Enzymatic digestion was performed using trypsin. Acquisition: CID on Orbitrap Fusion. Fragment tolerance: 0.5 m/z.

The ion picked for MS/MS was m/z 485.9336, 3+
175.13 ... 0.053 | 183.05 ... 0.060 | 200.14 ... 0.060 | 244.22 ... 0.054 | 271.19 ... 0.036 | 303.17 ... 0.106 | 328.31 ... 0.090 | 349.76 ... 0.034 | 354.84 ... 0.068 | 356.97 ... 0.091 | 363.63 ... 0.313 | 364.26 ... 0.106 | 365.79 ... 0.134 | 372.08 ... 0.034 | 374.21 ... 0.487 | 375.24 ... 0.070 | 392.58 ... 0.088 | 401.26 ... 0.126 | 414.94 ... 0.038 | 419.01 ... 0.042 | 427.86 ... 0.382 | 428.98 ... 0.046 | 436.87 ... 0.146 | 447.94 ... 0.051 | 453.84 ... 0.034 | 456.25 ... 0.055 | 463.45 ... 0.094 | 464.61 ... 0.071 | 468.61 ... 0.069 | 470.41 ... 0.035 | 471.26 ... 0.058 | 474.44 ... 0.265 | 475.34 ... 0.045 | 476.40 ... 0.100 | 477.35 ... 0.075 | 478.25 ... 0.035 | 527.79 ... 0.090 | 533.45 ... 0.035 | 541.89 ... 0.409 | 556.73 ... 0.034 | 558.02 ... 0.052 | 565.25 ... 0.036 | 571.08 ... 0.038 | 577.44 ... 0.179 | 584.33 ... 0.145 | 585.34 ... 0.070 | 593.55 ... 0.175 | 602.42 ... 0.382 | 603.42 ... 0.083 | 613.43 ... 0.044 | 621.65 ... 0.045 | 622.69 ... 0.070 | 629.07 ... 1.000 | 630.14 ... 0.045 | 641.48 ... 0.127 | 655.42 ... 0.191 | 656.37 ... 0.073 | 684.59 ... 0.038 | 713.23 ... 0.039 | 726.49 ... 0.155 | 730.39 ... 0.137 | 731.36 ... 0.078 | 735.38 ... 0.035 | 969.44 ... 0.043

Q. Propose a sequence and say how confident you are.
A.
#1 RQGEIAAQDIAQR (confidence 0.99)

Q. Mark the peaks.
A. 175.13 [y1], 303.17 [y2], 374.21 [y3], 602.42 [y5], 730.39 [y6], 365.79 [y6²⁺], 401.26 [y7²⁺], 436.87 [y8²⁺], 558.02 [y10²⁺], 471.26 [b4], 584.33 [b5], 655.42 [b6], 328.31 [b6²⁺], 726.49 [b7], 363.63 [b7²⁺], 427.86 [b8²⁺], 969.44 [b9], 541.89 [b10²⁺], 476.40 [b9-H2O²⁺], 577.44 [b11²⁺ or y11-H2O²⁺], 641.48 [b12²⁺ or y12-H2O²⁺], 375.24 [y3 M+1], 603.42 [y5 M+1], 656.37 [b6 M+1], 731.36 [y6 M+1]

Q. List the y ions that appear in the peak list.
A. y1, y2, y3, y5, y6, y7, y8 and y10.